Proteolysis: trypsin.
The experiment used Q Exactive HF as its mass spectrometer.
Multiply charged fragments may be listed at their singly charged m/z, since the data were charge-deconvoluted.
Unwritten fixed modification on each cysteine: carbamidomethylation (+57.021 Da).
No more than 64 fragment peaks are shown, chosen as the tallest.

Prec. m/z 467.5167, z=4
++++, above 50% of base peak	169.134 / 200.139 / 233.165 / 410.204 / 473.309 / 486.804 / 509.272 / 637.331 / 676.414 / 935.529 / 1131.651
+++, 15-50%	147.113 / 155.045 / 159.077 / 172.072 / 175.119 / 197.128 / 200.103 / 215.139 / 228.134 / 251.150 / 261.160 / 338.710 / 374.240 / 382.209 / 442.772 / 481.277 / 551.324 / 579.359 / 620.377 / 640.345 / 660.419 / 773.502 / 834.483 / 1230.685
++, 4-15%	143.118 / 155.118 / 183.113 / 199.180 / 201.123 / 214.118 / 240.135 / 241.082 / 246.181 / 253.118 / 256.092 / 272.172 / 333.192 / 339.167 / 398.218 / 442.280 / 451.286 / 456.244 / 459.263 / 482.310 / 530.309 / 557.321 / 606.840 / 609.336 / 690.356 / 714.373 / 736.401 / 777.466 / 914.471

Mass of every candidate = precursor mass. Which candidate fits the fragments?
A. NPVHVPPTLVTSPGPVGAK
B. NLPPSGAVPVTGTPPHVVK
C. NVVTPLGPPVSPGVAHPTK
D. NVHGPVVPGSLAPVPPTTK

Best fit: B

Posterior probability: 99%
Marked peaks: 147.113: y_1+, 246.181: y_2+, 482.310: y_4+, 579.359: y_5+, 676.414: y_6+, 338.710: y_6++, 777.466: y_7+, 834.483: y_8+, 935.529: y_9+, 1131.651: y_11+, 228.134: b_2+, 509.272: b_5+, 637.331: b_7+, 736.401: b_8+, 459.263: y_9-H2O++, 557.321: y_11-H2O++, 200.139: a_2+, 481.277: a_5+, 609.336: a_7+, 339.167: internal PPSG, 410.204: internal PPSGA, 456.244: internal PVTGT, 530.309: internal PPHVV